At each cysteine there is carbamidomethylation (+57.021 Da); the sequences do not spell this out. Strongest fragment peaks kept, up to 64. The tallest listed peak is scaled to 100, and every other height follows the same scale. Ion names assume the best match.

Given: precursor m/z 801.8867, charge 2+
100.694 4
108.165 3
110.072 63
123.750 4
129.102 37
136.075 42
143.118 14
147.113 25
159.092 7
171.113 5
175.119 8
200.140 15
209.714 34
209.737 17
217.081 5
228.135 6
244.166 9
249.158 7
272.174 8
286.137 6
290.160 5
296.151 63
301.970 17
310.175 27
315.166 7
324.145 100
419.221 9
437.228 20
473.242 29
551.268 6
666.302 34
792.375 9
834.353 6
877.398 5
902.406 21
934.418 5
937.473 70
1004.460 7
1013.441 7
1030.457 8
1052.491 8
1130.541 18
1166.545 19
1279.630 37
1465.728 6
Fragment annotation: {"immonium H": 110.072, "y1-H2O": 129.102, "immonium Y": 136.075, "y1": 147.113, "immonium W": 159.092, "int. IN-CO": 200.140, "int. IN": 228.135, "a2": 296.151, "y2": 310.175, "b2": 324.145, "b3-H2O": 419.221, "b3": 437.228, "y3": 473.242, "b4": 551.268, "b5": 666.302, "b7": 877.398, "b8": 934.418, "y8": 937.473, "b9-H2O": 1013.441, "y9": 1052.491, "b10": 1130.541, "y10": 1166.545, "y11": 1279.630, "y12": 1465.728}
Candidate: HWINDPNGPVYYK [99%]
PTMs: none
Chemical formula: C76H103N19O20
Calculated monoisotopic mass: 1601.7627 Da
Mass error: -2.4 ppm
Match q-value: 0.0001

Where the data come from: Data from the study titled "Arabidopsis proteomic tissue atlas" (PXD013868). Sample species: Arabidopsis thaliana. Conditions of this sample: strain: Columbia-0; genotype: wild type. Digestion enzyme: trypsin. MS2 spectra: HCD, acquired on Q Exactive HF.